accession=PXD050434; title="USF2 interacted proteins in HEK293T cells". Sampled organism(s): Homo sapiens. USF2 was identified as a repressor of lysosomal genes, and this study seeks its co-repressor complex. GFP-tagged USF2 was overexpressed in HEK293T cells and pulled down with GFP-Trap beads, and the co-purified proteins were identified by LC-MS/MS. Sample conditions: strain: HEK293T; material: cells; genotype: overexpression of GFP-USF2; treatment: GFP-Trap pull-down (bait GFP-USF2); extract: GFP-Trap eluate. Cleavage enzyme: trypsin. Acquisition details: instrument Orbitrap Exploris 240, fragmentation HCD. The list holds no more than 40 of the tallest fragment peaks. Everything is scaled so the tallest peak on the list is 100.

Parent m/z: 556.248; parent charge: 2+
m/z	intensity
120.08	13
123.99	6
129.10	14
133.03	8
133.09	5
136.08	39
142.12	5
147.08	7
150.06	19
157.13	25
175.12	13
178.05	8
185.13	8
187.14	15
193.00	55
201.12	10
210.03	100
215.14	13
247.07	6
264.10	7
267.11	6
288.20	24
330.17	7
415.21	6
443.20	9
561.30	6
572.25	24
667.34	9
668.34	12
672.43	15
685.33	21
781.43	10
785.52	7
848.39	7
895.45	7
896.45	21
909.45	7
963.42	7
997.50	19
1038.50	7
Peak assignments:
* 120.08 = immonium F
* 136.08 = immonium Y
* 150.06 = y1
* 247.07 = y2-NH3
* 264.10 = y2
* 415.21 = a4
* 443.20 = b4
* 572.25 = b5
* 685.33 = b6
* 848.39 = b7
Proposed peptide: ASFHELYNM - 0.99
Mods: none | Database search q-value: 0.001 | Source protein: Unconventional myosin-VI (MYO6, Q9UM54) | Order not shown by the fragments: A1-H4